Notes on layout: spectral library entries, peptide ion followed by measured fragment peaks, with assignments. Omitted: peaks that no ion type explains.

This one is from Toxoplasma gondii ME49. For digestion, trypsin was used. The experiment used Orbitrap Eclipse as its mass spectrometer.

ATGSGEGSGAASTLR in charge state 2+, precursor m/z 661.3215
BEGIN PEAKS
1149.549  34 = y13
1131.537  4 = y13-H2O
1092.529  16 = y12
1005.496  49 = y11
987.482  3 = y11-H2O
948.474  23 = y10
819.432  100 = y9
801.422  4 = y9-H2O
762.411  29 = y8
675.379  39 = y7
652.320  9 = prec-H2O^2
625.801  4 = y14^2
618.356  11 = y6
616.798  5 = y14-H2O^2
566.273  10 = y13-H2O^2
547.320  19 = y5
537.763  3 = y12-H2O^2
494.247  3 = y11-H2O^2
485.200  7 = b6-H2O
476.283  13 = y4
389.250  4 = y3
356.156  4 = b5-H2O
331.125  5 = int(GSGE)
317.145  5 = b4
289.150  3 = a4
212.102  9 = b3-H2O
187.071  7 = int(GE)
175.118  7 = y1
173.091  11 = b2
155.081  4 = b2-H2O
145.097  9 = a2
145.060  3 = int(GS)
END PEAKS
Confidence in the match: 0.99